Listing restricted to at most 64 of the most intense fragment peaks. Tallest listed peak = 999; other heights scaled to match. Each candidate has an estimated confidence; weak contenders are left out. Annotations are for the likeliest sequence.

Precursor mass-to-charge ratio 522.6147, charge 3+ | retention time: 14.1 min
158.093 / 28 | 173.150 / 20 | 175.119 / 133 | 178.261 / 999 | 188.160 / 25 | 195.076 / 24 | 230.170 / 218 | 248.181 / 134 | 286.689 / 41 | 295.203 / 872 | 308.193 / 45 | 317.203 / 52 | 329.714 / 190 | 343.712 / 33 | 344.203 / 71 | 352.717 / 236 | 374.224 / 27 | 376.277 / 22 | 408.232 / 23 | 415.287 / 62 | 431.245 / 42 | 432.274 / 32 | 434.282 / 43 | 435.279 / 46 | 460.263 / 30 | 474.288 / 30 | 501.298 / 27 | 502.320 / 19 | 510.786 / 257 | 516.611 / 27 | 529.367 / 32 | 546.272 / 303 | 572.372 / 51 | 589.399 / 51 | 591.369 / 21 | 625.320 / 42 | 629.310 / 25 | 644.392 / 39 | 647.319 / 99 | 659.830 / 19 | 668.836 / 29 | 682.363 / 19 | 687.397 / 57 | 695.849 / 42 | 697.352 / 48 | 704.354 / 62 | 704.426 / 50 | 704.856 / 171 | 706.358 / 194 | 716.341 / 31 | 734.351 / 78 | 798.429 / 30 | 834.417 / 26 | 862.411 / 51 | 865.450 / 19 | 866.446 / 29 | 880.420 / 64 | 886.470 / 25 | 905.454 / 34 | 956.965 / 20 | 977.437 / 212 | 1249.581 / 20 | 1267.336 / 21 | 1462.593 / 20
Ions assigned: 175.119 y1 +R | 589.399 y3 +GK[TMT6plex] | 295.203 y3 2+ | 704.426 y4 +N[Deamidated] | 352.717 y4 2+ | 460.263 y6 2+ +SQ | 510.786 y7 2+ +T | 625.320 y10 2+ +GGD | 317.203 b1 +[TMT6plex]-S | 374.224 b2 +G | 431.245 b3 +G | 546.272 b4 +D | 647.319 b5 +T | 734.351 b6 +S | 862.411 b7 +Q | 977.437 b8 +N[Deamidated] | 158.093 y1-NH3 | 572.372 y3-NH3 | 286.689 y3-NH3 2+ | 687.397 y4-NH3 | 344.203 y4-NH3 2+ | 408.232 y5-NH3 2+ | 629.310 b5-H2O | 716.341 b6-H2O | 706.358 a6 | 834.417 a7 | 516.611 p-H2O 3+ | 415.287 internal GK[TMT6plex] | 230.170 whole tag
What it could be:
#1 [TMT6plex]-SGGDTSQN[Deamidated]GK[TMT6plex]R (99%)
Modifications: a TMT 6/10/11-plex tag on the N-terminus, deamidation on N8 and a TMT 6/10/11-plex tag on K10
Molecular formula: C57[13C]8H110N18[15N]2O24
Monoisotopic mass: 1564.8211 Da
Error: +0.8 ppm
Intensity explained: 58%
Precursor neutral mass: 1564.822 Da

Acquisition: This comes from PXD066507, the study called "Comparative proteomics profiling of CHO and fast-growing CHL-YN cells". The sample under study is from Cricetulus griseus. Conditions of this sample: tmt channels: CHO-K1-IgG cells, CHL-YN-IgG cells, lung tissue (triplicates); fraction: 24. Proteins were cut into peptides with trypsin. Instrument: Orbitrap Fusion Lumos, HCD.